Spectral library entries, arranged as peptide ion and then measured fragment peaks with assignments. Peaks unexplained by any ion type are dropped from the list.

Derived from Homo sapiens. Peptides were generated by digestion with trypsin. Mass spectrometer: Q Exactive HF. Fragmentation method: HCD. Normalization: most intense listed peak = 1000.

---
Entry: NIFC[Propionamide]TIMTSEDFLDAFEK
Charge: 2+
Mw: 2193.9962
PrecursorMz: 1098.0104
mzs: [200.140,228.134,375.203,423.223,494.261,609.286,722.378,745.371,869.435,984.472,1200.546,1301.600,1432.639,1646.776,1820.817]
intensities: [843,839,618,209,312,336,187,198,350,202,571,732,1000,372,247]
assignment: ["a2","b2","b3","y3","y4","y5","y6","b6-H2O","y7","y8","y10","y11","y12","y14","y15"]
Confidence: almost certain

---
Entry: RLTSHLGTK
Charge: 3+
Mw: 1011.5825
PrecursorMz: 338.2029
mzs: [74.061,84.081,86.097,110.072,112.087,129.102,130.087,147.113,298.171,305.182,374.218,418.262,458.270,595.332]
intensities: [142,1000,823,669,77,822,383,426,105,55,89,71,105,104]
assignment: ["y1^2+","immonium K-NH3","immonium L/I","immonium H","immonium R-NH3","y1-H2O","y1-NH3","y1","b5^2+","y3","b7-H2O^2+","y4","b4","b5"]
Confidence: almost certain

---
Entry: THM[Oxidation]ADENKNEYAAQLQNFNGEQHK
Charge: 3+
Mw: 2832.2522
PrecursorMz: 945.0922
mzs: [239.114,284.171,322.154,386.151,412.231,457.189,572.212,593.748,598.295,663.323,701.262,710.794,712.334,746.315,801.345,801.836,810.339,815.289,859.404,866.878,923.763,930.909,939.412,956.420,973.449,1083.499,1084.484,1101.506,1180.549,1186.487,1197.566,1214.593,1224.574,1266.085,1266.580,1289.587,1298.079,1298.582,1325.626,1342.654,1349.563,1413.683,1420.574,1484.723,1491.617]
intensities: [1000,180,122,195,113,139,174,115,329,108,121,239,273,255,105,133,283,161,326,143,171,125,259,198,705,139,552,502,97,135,127,617,167,128,257,116,160,319,231,258,121,356,137,251,163]
assignment: ["b2","y2","b3-CH4SO","b3","y3","b4","b5","b10^2+","y5","y11-NH3^2+","b6","b12^2+","y6","b13^2+","b14-H2O^2+","b14-NH3^2+","b14^2+","b7","y7","b15^2+","prec-CH4SO^3+","b16^2+","prec-NH3^3+","y8-NH3","y8","y9-H2O","y9-NH3","y9","y20-NH3^2+","b10","y10-NH3","y10","y21^2+","y22-CH4SO^2+","y22-CH4SO^2+ isotope","y22-NH3^2+","y22^2+","y22^2+ isotope","y11-NH3","y11","b11","y12","b12","y13","b13"]
Confidence: almost certain